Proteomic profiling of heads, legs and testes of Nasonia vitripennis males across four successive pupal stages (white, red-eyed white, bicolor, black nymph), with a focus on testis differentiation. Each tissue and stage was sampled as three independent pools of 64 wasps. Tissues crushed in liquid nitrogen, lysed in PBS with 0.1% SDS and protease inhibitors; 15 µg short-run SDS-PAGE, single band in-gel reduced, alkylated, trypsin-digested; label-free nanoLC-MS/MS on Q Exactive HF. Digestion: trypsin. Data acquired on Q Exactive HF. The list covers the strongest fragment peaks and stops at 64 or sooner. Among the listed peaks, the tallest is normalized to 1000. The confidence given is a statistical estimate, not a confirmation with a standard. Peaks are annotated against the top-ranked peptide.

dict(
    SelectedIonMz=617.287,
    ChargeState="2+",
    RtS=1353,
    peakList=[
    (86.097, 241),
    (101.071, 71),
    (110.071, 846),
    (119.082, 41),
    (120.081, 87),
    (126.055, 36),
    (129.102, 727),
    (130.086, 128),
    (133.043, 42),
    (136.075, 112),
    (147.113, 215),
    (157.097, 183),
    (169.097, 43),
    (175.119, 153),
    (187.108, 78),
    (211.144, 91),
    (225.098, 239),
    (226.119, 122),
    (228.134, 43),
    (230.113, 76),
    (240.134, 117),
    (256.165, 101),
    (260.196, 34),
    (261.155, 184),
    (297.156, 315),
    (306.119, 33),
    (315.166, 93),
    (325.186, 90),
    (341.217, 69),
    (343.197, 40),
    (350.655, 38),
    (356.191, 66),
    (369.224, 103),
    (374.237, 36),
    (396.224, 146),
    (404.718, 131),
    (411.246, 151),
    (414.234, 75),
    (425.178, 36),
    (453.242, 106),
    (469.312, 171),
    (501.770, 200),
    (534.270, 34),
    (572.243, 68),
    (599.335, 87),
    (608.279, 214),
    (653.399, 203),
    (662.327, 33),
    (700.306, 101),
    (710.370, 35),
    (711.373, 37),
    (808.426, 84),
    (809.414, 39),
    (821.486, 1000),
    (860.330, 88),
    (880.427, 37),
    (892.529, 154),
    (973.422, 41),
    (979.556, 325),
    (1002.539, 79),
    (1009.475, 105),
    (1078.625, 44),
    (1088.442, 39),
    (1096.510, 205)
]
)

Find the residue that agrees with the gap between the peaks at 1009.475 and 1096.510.
A gap of 87.035 fits serine (S), residue mass 87.032.

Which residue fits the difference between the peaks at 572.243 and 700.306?
A gap of 128.063 fits glutamine (Q), residue mass 128.059.

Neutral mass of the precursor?
Computed: 1232.559 Da. Method: (m/z − 1.00728) × 2.

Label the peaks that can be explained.
86.10 -> immonium L/I, 101.07 -> immonium Q, 110.07 -> immonium H, 120.08 -> immonium F, 129.10 -> y1-H2O+, 130.09 -> y1-NH3+, 133.04 -> immonium C(cam), 147.11 -> y1+, 225.10 -> b2+, 261.16 -> y2+, 350.66 -> b6++, 374.24 -> y3+, 425.18 -> b4+, 534.27 -> y4+, 572.24 -> b5+, 608.28 -> p-H2O++, 662.33 -> y5+, 700.31 -> b6+, 860.33 -> b7+, 880.43 -> y7+, 973.42 -> b8+, 1009.48 -> y8+, 1096.51 -> y9+

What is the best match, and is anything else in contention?
HSEAFQC(cam)LNK, probability 99%
Apparently also in the isolation window: GVVSAPAPSPPKK [z=2] - 157.10 -> b2+, 256.17 -> b3+, 343.20 -> b4+, 414.23 -> b5+, 469.31 -> y4+, 653.40 -> y6+, 821.49 -> y8+, 979.56 -> y10+, 1078.63 -> y11+